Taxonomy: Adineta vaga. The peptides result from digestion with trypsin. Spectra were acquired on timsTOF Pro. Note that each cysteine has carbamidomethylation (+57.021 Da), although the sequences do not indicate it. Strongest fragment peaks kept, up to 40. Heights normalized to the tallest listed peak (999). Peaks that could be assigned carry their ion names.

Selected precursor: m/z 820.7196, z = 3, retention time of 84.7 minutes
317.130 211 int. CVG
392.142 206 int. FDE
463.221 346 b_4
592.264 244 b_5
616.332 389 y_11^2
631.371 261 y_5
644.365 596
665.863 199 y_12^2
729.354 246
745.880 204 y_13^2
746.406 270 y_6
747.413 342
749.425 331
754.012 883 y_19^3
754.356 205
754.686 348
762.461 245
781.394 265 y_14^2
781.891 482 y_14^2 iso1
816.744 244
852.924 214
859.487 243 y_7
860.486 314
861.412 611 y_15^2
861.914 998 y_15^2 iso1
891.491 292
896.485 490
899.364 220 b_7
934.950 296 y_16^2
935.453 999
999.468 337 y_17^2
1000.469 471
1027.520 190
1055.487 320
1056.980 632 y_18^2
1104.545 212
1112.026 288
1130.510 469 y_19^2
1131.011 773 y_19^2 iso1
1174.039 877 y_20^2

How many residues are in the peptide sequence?
The peptide has 21 residues.

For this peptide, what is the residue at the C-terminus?
Lysine [K].

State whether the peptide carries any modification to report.
No, there is none to report.

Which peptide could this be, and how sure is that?
ISFDEFCACVGDSLIDDIQKK
Chance of being right: 0.99